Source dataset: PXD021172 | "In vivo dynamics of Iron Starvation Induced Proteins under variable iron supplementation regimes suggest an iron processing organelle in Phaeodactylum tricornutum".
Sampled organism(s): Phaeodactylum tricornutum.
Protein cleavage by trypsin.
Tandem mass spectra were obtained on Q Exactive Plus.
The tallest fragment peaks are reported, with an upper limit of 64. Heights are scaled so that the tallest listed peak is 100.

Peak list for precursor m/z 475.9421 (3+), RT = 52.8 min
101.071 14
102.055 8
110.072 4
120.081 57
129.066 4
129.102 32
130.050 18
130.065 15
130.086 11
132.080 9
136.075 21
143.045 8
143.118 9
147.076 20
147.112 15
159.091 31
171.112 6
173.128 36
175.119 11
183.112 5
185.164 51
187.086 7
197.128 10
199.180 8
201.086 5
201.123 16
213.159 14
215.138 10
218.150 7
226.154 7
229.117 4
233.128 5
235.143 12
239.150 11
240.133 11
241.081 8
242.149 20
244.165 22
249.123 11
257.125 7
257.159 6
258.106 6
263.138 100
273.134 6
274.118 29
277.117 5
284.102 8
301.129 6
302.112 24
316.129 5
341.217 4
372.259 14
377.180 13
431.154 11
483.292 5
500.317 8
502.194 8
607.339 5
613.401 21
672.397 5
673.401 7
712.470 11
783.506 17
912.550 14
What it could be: {"VLDWEAVLQKPK": "firm, 99%"}
Modifications: none; Calculated mass: 1424.8028 Da; Precursor error: +1.2 ppm; Bond coverage: 9 of 11; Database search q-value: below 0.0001; Taxon: Phaeodactylum tricornutum; Neutral mass: 1424.804 Da; Residues the ladder does not order: V1-L2, D3-W4
Peak assignments: 101.07 is Imm-Q, 102.06 is Imm-E, 129.10 is y1-H2O, 130.09 is y1-NH3, 147.11 is y1, 159.09 is Imm-W, 185.16 is a2, 213.16 is b2, 226.15 is y2-H2O, 242.15 is y4-NH3²⁺, 244.17 is y2, 341.22 is int. VLQ, 372.26 is y3, 431.15 is int. DWE, 483.29 is y4-NH3, 500.32 is y4, 502.19 is int. DWEA, 613.40 is y5, 712.47 is y6, 783.51 is y7, 912.55 is y8